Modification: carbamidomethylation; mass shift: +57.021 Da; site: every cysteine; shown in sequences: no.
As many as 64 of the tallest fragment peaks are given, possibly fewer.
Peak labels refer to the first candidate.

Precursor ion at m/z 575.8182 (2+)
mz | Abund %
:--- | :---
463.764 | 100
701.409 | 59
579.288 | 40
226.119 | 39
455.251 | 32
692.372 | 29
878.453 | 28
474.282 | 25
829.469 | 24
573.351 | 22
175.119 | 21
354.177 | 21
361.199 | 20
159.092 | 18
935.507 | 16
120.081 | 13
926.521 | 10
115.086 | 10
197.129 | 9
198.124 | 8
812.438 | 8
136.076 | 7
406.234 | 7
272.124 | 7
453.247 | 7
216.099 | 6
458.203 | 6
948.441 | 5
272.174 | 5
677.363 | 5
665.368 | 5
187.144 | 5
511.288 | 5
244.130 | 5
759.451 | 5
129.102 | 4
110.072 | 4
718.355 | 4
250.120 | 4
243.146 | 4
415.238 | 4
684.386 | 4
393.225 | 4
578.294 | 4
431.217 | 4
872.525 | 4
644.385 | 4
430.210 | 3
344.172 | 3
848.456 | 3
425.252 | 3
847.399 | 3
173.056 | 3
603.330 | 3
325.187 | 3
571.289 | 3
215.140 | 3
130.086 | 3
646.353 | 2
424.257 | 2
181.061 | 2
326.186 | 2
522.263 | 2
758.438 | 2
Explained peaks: 175.119 y1+ +R | 361.199 y2+ +W | 474.282 y3+ +I | 573.351 y4+ +V | 701.409 y5+ +Q | 829.469 y6+ +Q | 415.238 y6++ | 926.521 y7+ +P | 463.764 y7++ | 578.294 b5+ | 677.363 b6+ +V | 344.172 y2-NH3+ | 684.386 y5-NH3+ | 812.438 y6-NH3+ | 455.251 y7-NH3++ | 197.129 a2+ | 198.124 internal PQ-CO | 226.119 internal PQ | 354.177 internal PQQ | 453.247 internal PQQV | 159.092 immonium W
Likeliest peptide: [Gln->pyro-Glu]-QIPQQVIWR (90%)
Modified residues: cyclisation to pyroglutamate on the N-terminus | Chemical formula: C54H83N15O13 | Monoisotopic mass: 1149.6295 Da | Share of listed intensity explained: 61% | Backbone bonds with an ion: 7 of 8 | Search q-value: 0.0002 | Measured neutral mass: 1149.622 Da

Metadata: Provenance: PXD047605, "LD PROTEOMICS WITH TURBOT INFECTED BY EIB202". Sample: Scophthalmus maximus. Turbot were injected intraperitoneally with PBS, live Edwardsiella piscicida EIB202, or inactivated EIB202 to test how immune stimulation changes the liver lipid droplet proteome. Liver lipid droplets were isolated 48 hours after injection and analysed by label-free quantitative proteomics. Sample details: material: liver lipid droplets; time: 48 hours post-injection; treatment: PBS injection (control). Proteolysis: trypsin. Instrument used: Q Exactive HF. Fragmentation used: HCD.